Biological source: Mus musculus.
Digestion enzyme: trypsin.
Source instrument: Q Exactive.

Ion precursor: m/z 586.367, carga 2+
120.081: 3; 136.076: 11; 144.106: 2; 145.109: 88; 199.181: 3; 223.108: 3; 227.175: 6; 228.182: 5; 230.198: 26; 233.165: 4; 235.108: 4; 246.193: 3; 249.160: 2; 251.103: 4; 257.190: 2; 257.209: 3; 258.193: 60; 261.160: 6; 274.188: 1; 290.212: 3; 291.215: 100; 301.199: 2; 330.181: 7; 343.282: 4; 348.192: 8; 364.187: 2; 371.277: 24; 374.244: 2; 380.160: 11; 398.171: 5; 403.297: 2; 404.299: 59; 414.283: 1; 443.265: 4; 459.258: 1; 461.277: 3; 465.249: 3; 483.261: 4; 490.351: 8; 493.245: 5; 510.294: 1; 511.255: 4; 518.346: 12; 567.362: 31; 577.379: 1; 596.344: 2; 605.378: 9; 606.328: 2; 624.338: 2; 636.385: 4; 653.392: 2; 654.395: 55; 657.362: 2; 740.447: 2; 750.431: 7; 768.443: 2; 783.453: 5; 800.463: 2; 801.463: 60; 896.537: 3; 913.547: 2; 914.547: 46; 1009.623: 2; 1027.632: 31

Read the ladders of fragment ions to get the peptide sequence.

For the precursor at m/z 586.367 in charge state 2+, the neutral mass is 1170.719 Da.

For the y series, read from the C-terminus and start from water plus a proton (19.018):
y1 291.215: +272.197 = K(+144.10)
y2 404.299: +113.084 = L/I
y3 567.362: +163.063 = Y
y4 654.395: +87.033 = S
y5 801.463: +147.068 = F
y6 914.547: +113.084 = L/I
Interval from the last y ion to the full peptide (MH+): 257.18 = L/I with the terminal +144.10

Start at 1.007 (a proton) and follow the b series from the N-terminus:
b1 258.193: +257.186 = L/I with the terminal +144.10
b2 371.277: +113.084 = L/I
b3 518.346: +147.069 = F
b4 605.378: +87.032 = S
b5 768.443: +163.065 = Y
Gap from the last b ion to MH+ - H2O: 385.27 = a gap (could be K(+144.10) + L/I, in either order)

We match the spectrum to (itraq4)-IIFSYIK(itraq4), calculated mass 1170.726 Da. The ladders do not distinguish L from I.

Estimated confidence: 0.99
Fragment ions: 120.08: imm. F | 136.08: imm. Y | 145.11: cleaved tag | 223.11: int(SY-CO) | 230.20: a1 | 233.17: int(IF-CO) | 235.11: int(FS) | 251.10: int(SY) | 258.19: b1 | 261.16: int(IF) | 274.19: y1-NH3 | 291.22: y1 | 330.18: int(IFS-H2O) | 343.28: a2 | 348.19: int(IFS) | 364.19: int(SYI) | 371.28: b2 | 380.16: int(FSY-H2O) | 398.17: int(FSY) | 404.30: y2 | 490.35: a3 | 511.26: int(IFSY) | 518.35: b3 | 567.36: y3 | 577.38: a4 | 605.38: b4 | 636.39: y4-H2O | 654.40: y4 | 740.45: a5 | 750.43: b5-H2O | 768.44: b5 | 783.45: y5-H2O | 801.46: y5 | 896.54: y6-H2O | 914.55: y6